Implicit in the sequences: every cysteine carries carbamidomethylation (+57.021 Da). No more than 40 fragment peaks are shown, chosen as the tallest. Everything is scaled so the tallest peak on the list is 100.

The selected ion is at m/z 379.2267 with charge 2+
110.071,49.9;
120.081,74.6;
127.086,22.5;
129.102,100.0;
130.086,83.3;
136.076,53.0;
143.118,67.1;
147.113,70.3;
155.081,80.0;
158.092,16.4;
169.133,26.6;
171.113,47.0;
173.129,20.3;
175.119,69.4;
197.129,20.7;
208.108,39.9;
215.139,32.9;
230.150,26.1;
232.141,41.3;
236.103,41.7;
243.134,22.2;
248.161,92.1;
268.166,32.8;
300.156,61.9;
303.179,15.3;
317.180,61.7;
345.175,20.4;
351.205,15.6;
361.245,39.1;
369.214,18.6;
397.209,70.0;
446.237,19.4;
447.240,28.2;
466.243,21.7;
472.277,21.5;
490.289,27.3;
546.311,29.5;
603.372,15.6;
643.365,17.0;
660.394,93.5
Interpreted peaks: 127.086 is a2 | 129.102 is y1-18 | 130.086 is y1-17 | 143.118 is int(GI-28) | 147.113 is y1 | 155.081 is b2 | 171.113 is int(GI) | 197.129 is int(LT-18) | 215.139 is int(LT) | 230.150 is y2-18 | 243.134 is int(IE) | 248.161 is y2 | 268.166 is b3 | 300.156 is int(GIE) | 361.245 is y3 | 369.214 is a4 | 397.209 is b4 | 472.277 is y4-18 | 490.289 is y4 | 603.372 is y5 | 643.365 is y6-17 | 660.394 is y6
Match: PGIELTK
Chance of being right: 0.99
Formula: C34H60N8O11
Precursor error: +0.9 ppm
Explained intensity: 62%
Cleavages seen: 6 of 6
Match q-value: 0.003
Taxon: Mycobacterium tuberculosis
Order not fixed by the main ion series: none

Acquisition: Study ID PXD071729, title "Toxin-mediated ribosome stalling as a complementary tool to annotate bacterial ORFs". The specimen is from Mycobacterium tuberculosis H37Rv. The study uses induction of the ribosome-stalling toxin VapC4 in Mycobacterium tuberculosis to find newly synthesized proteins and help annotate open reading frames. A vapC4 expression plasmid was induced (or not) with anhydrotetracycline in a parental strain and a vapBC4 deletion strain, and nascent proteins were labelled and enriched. Protease: trypsin. MS/MS acquired on Orbitrap Eclipse.